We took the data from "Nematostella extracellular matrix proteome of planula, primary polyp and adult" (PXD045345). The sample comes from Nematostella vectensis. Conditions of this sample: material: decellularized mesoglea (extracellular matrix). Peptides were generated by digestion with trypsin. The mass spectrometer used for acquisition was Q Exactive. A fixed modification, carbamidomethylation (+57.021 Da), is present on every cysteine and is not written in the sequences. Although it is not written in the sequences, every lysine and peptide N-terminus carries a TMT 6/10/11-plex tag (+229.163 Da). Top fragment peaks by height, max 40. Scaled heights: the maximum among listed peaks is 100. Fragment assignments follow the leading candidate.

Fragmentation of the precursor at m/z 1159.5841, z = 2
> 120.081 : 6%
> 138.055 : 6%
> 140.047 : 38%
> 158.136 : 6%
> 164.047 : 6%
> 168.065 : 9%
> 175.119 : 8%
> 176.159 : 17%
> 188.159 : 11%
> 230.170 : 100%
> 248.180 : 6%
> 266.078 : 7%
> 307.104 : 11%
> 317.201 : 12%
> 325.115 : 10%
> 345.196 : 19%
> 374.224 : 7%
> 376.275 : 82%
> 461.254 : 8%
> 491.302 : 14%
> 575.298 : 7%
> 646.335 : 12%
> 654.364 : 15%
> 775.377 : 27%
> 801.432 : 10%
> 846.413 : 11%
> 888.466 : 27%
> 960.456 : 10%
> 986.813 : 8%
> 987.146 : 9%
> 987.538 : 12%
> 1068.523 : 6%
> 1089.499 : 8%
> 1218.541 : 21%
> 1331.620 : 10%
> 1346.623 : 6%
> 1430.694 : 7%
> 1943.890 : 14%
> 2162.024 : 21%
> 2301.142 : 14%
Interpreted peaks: y(1) = 376.275, y(2) = 491.302, y(3) = 654.364, y(4) = 801.432, y(5) = 888.466, y(6) = 987.538, b(6) = 646.335, b(7) = 775.377, b(8) = 846.413, b(9) = 960.456, b(10) = 1089.499, b(11) = 1218.541, b(12) = 1331.620, b(13) = 1430.694, immonium F = 120.081, intact tag = 230.170
Best match: GGSGGTEANEEIVSFYDK
Estimated confidence: 99%
Modified residues: only the fixed ones
Elemental formula: C95[13C]8H158N22[15N]2O36
Calculated mass: 2317.1480 Da
Mass error: +2.4 ppm
Backbone bonds with an ion: 12 of 17
Protein: Adenylyl cyclase-associated protein (NEMVEDRAFT_v1g161560, A7RQH5)
Protein positions: 29-46
Species: Nematostella vectensis
Specificity: one end was not made by the enzyme
Residues whose order the peaks leave open: G1-T6